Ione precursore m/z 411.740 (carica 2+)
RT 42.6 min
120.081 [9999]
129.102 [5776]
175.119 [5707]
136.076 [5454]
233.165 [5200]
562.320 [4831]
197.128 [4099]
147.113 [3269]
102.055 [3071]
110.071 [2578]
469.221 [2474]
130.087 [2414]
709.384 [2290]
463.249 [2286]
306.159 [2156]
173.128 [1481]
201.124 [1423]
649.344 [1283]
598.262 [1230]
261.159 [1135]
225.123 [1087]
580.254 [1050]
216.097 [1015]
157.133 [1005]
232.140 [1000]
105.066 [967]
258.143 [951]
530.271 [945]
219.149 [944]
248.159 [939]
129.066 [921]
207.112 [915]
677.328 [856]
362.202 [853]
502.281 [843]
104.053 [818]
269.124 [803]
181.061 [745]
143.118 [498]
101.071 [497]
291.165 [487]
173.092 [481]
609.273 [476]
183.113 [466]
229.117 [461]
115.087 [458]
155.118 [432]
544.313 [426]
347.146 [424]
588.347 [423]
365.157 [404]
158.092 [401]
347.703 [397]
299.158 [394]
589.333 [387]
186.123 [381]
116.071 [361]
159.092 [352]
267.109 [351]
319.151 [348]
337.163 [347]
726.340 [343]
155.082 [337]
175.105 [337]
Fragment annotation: y(3)+ +TKN = 362.202, y(4)+ +T = 463.249, y(6)+ +FV = 709.384, b(2)+ +IF = 261.159, b(5)+ +VTT = 562.320, b(5)-H2O+ = 544.313, a(2)+ = 233.165, imm. F = 120.081
Candidate peptides: {"IFVTTKN": 0.95}
Modifications: none; Elemental formula: C38H63N9O11; Monoisotopic mass: 821.4647 Da; Share of listed intensity explained: 28%; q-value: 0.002; Source protein: Vinculin (VCL, P18206); Location: 211-217; Neutral mass: 821.465 Da; Peptide ends: one end was not made by the enzyme; Residues whose order the peaks leave open: K6-N7

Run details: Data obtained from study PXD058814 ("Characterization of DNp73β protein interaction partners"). Species: Homo sapiens. Sample details: strain: Saos-2; material: cells; genotype: adenoviral overexpression of DNp73beta; extract: co-immunoprecipitate. Proteins were proteolysed with trypsin. MS instrument: Q Exactive HF | fragmentation: HCD.